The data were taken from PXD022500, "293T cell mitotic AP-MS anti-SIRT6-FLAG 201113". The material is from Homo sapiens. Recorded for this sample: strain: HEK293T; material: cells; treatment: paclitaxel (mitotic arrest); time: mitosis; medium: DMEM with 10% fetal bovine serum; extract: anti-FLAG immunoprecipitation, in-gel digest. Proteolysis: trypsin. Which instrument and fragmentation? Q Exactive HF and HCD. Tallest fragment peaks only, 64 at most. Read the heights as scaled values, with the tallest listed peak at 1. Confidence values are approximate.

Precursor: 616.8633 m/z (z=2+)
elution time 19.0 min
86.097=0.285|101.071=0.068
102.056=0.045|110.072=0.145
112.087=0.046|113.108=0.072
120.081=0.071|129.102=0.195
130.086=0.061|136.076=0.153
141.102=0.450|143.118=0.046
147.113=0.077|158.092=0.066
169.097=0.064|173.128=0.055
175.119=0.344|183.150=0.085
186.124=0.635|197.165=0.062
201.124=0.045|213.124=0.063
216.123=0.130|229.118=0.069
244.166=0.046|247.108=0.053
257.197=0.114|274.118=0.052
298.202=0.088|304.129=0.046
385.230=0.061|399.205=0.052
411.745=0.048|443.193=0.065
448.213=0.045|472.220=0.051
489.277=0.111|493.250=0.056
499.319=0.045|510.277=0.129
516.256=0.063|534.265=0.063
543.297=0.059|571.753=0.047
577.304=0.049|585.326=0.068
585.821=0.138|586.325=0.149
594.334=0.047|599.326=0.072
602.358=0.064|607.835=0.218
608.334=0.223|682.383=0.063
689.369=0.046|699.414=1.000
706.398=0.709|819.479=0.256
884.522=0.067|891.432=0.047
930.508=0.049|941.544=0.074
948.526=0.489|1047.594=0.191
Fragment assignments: y1 +R = 175.119 | y4 +PTH = 510.277 | y6 +PV = 706.398 | y7 +L = 819.479 | y8 +E = 948.526 | y9 +V = 1047.594 | y1-NH3 = 158.092 | y4-NH3 = 493.250 | y6-NH3 = 689.369 | y8-H2O = 930.508 | a2 = 257.197 | immonium L/I = 86.097 | immonium E = 102.056 | immonium H = 110.072 | immonium R-NH3 = 112.087
Top hit: K(+57.02)VELPVPTHR
Conf.: 50%
Other possibilities: (+57.02)-KVELPVPTHR (prob. 40%)
Protein's organism: Homo sapiens; Neutral mass: 1231.712 Da